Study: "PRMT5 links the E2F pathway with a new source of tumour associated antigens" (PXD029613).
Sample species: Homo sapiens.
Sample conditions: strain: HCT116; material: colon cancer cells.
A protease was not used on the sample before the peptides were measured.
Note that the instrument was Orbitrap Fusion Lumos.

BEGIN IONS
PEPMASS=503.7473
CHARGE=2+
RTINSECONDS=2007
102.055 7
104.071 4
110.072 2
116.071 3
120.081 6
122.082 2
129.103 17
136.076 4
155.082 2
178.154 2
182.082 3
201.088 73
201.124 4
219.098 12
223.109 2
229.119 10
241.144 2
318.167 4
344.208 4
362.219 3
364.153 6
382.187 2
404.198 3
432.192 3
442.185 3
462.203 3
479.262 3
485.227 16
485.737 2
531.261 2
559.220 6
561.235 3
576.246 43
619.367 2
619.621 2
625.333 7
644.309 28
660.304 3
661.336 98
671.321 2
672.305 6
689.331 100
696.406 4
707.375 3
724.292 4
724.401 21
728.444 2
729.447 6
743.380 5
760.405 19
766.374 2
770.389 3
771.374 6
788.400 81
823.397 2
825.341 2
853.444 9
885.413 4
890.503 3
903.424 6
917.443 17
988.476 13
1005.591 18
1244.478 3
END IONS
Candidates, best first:
- KEGM[Oxidation]NIVEA 0.99
Modified residues: oxidation on M4
Precursor error: -0.0 ppm
Matched intensity: 72%
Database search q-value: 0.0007
Source protein: Peptidyl-prolyl cis-trans isomerase A (PPIA, P62937)
Protein's organism: Homo sapiens
Neutral mass: 1005.480 Da
Order not shown by the fragments: K1-M4
Peak annotations: 102.06 = imm E | 201.09 = y2-H2O | 201.12 = internal-VE-CO | 219.10 = y2 | 229.12 = internal-VE | 318.17 = y3 | 432.19 = internal-GM[Oxidation]NI | 462.20 = b4 | 559.22 = b5-NH3 | 576.25 = b5 | 625.33 = b6-CH4SO | 661.34 = a6 | 671.32 = b6-H2O | 672.31 = b6-NH3 | 689.33 = b6 | 724.40 = b7-CH4SO | 760.41 = a7 | 770.39 = b7-H2O | 771.37 = b7-NH3 | 788.40 = b7 | 853.44 = b8-CH4SO | 917.44 = b8